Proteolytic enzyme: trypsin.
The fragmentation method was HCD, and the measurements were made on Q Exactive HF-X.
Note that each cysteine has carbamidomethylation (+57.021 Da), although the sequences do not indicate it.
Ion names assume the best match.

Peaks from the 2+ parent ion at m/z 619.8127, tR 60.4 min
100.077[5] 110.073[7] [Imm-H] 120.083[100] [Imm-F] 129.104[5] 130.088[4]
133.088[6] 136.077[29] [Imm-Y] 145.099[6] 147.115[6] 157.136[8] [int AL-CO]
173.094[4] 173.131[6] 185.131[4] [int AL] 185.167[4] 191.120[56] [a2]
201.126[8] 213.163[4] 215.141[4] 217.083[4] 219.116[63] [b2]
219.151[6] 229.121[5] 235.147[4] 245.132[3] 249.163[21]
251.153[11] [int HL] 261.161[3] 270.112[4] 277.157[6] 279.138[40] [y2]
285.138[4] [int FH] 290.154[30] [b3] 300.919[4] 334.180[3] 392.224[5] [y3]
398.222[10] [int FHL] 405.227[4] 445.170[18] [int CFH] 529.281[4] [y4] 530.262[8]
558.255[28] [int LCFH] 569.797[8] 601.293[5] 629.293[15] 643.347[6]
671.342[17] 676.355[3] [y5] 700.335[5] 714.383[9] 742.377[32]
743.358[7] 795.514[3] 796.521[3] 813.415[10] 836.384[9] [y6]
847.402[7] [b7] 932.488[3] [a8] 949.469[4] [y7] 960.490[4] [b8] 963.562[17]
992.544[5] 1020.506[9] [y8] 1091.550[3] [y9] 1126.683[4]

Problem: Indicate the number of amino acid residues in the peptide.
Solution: A total of 10 residues.

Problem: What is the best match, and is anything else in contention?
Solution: FAALCFHLPY (confident, 99%)

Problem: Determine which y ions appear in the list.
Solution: y2, y3, y4, y5, y6, y7, y8 and y9.

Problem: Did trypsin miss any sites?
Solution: None present.

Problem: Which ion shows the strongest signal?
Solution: Assignment for m/z 120.083: Imm-F, i.e. the immonium ion of phenylalanine.